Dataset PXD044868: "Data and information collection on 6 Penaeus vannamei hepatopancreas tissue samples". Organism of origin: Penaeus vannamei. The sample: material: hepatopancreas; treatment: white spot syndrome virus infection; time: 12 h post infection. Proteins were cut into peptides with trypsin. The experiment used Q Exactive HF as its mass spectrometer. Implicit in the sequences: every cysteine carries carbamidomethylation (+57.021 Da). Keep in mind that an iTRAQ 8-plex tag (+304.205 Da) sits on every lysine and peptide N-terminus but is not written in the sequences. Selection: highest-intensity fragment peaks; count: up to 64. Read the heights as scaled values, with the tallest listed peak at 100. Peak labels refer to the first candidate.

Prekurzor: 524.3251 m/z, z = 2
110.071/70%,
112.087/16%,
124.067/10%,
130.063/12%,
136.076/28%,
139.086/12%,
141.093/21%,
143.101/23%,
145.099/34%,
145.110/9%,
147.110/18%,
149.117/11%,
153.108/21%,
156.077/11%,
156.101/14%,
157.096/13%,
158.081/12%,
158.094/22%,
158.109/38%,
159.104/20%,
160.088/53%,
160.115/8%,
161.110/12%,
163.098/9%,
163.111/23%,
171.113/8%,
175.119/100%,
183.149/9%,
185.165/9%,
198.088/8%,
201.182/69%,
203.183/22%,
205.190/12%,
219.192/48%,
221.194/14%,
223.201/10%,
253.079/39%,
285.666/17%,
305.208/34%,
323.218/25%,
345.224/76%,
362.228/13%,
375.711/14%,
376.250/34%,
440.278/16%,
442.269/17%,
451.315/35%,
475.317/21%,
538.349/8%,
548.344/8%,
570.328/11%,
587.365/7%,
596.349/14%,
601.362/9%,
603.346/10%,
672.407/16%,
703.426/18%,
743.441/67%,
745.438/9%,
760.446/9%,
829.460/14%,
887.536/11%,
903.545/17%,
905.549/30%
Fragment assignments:
  175.12 y1 +R
  345.22 y3 +GL
  672.41 y6 +VID
  376.25 b1 +A
  475.32 b2 +V
  703.43 b4 +ID
  760.45 b5 +G
  158.09 y1-NH3
  112.09 imm R-NH3
Best hit: AVIDGLR (confidence 95%)
Molecular formula: C39[13C]7H82N13[15N]O13; Calculated monoisotopic mass: 1046.6391 Da; Share of listed intensity explained: 22%; Cleavages seen: 5 of 6; Protein match: Uncharacterized protein (C7M84_015073, A0A3R7MPM2); Neutral mass: 1046.636 Da